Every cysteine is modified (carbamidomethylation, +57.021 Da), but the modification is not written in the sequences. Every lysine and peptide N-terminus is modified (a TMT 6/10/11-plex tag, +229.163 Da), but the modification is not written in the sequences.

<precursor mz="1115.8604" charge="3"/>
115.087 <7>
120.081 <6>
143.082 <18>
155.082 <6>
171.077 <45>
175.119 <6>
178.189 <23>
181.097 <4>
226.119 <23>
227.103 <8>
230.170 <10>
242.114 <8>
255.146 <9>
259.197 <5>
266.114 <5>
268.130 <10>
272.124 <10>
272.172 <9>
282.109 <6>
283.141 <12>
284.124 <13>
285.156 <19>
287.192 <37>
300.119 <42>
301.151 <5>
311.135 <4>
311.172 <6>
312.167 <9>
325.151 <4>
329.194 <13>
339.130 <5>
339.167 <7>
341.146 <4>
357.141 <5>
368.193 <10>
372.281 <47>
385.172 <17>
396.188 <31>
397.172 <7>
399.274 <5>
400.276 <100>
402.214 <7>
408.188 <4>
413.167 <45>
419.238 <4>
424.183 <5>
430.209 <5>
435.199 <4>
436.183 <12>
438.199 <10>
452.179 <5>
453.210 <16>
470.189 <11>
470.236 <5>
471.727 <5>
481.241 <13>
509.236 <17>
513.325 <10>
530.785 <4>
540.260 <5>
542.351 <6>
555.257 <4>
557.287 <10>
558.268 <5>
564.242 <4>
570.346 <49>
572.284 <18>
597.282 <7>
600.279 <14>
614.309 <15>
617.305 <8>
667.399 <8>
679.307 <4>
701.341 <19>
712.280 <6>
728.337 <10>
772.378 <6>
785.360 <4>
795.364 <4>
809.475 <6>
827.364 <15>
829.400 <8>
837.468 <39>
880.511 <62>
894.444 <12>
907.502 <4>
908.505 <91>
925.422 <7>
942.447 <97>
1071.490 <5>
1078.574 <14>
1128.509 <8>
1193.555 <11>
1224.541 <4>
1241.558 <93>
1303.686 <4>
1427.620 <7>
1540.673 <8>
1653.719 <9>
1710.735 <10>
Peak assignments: 400.28 b2, 942.45 y10, 1241.56 y13, 908.51 b8, 880.51 a8, 570.35 b4, 372.28 a2, 171.08 internal-P[+15.9949]G, 413.17 internal-P[+15.9949]P[+15.9949]GE, 300.12 internal-P[+15.9949]GE, 837.47 b7, 287.19 b1, 396.19 internal-P[+15.9949]GPQ, 226.12 internal-PQ, 701.34 y7, 143.08 internal-P[+15.9949]G-CO, 509.24 internal-P[+15.9949]GPP[+15.9949]GA, 453.21 internal-P[+15.9949]GPQG, 827.36 y17 2+, 614.31 y6, 1078.57 b10, 600.28 internal-P[+15.9949]GPQGF, 329.19 y3, 284.12 internal-GP[+15.9949]P[+15.9949], 283.14 internal-GPQ, 470.19 internal-P[+15.9949]GEP[+15.9949]G, 557.29 y5, 230.17 tag ion, 513.33 b3, 438.20 internal-P[+15.9949]GPP[+15.9949]G, 1710.74 y18, 268.13 internal-P[+15.9949]GP, 1653.72 y17, 312.17 y3-NH3, 255.15 y2-NH3, 272.17 y2, 1540.67 y16, 667.40 b5, 829.40 y9, 242.11 internal-P[+15.9949]GA, 1128.51 y12, 227.10 internal-P[+15.9949]P[+15.9949], 597.28 y6-NH3, 339.17 internal-PP[+15.9949]GA, 925.42 y10-NH3, 1427.62 y15, 542.35 a4, 809.48 a7, 175.12 y1, 772.38 y8, 282.11 internal-P[+15.9949]GE-H2O, 120.08 F immonium, 155.08 internal-GP, 1071.49 y11, 540.26 y5-NH3, 357.14 internal-GEP[+15.9949]G, 430.21 internal-PQGF, 259.20 a1, 471.73 y10 2+, 558.27 internal-PQGFQ, 1224.54 y13-NH3, 341.15 internal-GP[+15.9949]P[+15.9949]G, 325.15 internal-GPP[+15.9949]G, 1303.69 b12
Proposed peptide: GLP[+15.9949]GPP[+15.9949]GAP[+15.9949]GPQGFQGP[+15.9949]P[+15.9949]GEP[+15.9949]GEP[+15.9949]GASGPMGPR
How sure: 0.75
Other contenders: another sequence or form (confidence 0.25)
Measured neutral mass: 3344.559 Da

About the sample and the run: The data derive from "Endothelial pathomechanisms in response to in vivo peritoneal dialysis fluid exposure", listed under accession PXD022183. The sample was obtained from Homo sapiens. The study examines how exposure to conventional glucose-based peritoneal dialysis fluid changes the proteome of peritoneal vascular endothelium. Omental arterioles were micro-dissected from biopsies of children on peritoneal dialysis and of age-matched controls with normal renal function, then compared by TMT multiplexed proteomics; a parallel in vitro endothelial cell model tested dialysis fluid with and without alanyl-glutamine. Protease used: trypsin. The instrument was Q Exactive, and the fragmentation method was HCD.